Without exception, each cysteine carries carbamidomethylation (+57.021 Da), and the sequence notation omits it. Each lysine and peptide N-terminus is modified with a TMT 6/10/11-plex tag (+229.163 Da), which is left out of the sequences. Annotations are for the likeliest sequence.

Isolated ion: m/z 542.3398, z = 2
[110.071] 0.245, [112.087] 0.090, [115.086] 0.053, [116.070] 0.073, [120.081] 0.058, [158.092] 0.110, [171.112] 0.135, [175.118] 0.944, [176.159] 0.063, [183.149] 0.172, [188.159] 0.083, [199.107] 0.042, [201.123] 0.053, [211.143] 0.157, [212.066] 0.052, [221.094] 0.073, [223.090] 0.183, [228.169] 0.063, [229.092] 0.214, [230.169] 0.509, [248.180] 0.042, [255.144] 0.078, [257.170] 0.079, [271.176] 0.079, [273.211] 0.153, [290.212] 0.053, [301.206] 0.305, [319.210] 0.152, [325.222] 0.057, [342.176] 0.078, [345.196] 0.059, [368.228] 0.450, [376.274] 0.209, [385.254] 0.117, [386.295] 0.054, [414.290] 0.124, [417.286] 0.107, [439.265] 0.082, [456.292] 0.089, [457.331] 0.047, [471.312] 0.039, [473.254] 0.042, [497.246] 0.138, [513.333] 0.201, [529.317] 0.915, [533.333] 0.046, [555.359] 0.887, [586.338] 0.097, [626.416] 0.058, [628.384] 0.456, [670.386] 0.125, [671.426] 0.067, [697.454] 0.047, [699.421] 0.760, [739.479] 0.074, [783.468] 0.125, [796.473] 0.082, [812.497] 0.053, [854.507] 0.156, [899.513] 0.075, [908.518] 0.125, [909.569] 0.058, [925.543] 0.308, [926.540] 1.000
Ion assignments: 175.118 [y1 +R]; 385.254 [y3 +PL]; 456.292 [y4 +A]; 555.359 [y5 +V]; 670.386 [y6 +D]; 783.468 [y7 +I]; 301.206 [b1 +A]; 414.290 [b2 +I]; 529.317 [b3 +D]; 628.384 [b4 +V]; 699.421 [b5 +A]; 796.473 [b6 +P]; 158.092 [y1-NH3]; 271.176 [y2-NH3]; 368.228 [y3-NH3]; 439.265 [y4-NH3]; 273.211 [a1]; 386.295 [a2]; 671.426 [a5]; 533.333 [precursor-H2O²⁺]; 171.112 [internal VA]; 183.149 [internal PL-CO]; 211.143 [internal PL]; 112.087 [imm R-NH3]; 230.169 [tag ion]
Candidate: AIDVAPLR (0.99)
Chemical formula: C46[13C]4H87N12[15N]O13
Calculated mass: 1082.6651 Da
Precursor mass error: -0.0 ppm
Backbone bonds with an ion: 7 of 7
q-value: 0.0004
Neutral mass: 1082.665 Da

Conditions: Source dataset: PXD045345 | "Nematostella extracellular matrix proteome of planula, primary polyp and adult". Source species: Nematostella vectensis. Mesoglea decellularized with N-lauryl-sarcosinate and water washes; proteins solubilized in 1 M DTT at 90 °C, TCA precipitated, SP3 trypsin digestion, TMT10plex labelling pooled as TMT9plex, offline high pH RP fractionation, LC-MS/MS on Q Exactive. Digestion protease: trypsin. Instrument for these spectra: Q Exactive.